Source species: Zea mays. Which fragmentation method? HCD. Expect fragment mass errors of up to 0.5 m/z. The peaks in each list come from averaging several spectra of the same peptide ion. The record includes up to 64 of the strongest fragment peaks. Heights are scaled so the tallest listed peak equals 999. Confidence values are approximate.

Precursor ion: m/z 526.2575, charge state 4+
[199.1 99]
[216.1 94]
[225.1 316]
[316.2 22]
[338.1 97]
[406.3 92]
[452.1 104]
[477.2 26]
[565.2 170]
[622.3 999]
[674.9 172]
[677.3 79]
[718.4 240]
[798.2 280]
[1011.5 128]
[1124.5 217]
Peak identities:
y5	622.3
y9	1124.5
y11++ +SH	674.9
b2-H2O	225.1
y12++ or y6-NH3	718.4
First choice: LEDIVPSSHNC(cam)DIPHVNR (weak)